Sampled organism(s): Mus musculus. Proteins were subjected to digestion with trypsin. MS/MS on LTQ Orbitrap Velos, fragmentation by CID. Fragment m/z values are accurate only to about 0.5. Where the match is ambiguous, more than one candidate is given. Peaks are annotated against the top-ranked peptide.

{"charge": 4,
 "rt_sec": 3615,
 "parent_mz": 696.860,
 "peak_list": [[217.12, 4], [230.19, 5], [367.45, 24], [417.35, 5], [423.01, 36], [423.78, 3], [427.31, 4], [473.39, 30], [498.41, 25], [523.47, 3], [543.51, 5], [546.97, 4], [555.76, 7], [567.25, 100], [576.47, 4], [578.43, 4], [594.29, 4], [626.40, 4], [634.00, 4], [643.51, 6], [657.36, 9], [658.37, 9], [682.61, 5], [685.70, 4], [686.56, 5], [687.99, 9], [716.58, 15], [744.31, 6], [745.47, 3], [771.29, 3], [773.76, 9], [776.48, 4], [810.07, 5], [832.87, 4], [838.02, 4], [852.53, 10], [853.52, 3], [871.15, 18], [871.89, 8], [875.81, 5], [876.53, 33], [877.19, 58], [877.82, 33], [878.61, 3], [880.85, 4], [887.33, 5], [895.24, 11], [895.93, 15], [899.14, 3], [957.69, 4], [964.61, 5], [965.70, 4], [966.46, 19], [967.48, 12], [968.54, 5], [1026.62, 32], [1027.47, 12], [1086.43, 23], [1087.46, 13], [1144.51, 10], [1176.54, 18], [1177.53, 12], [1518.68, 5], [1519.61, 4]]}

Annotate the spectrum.
367.45 y2^2 +K[+229.1629]K[+229.1629] | 498.41 y4^2 +FD | 555.76 y5^2 +D | 634.00 y6^2 +R | 523.47 y8^3 +WD | 567.25 y9^3 +M | 964.61 y11^2 +ND | 744.31 b5 | 1086.43 b8 +IND | 1518.68 b11 +MWD | 838.02 b12^2 +R | 895.24 b13^2 +D | 1026.62 b15^2 +FD | 716.58 y2-NH3 | 1176.54 y14-H2O^2 | 745.47 b5 isotope | 1087.46 b8 isotope | 1519.61 b11 isotope

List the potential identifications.
[+229.1629]-GAGC[+125.0477]TINDMWDRDFDK[+229.1629]K[+229.1629]
Estimated probability: 99%

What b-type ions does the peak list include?
b5, b8, b11, b12, b13 and b15.

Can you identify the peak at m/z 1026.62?
That's b15^2 at m/z 1026.62, in other words the first 15 residues (GAGCTINDMWDRDFD), charge 2+.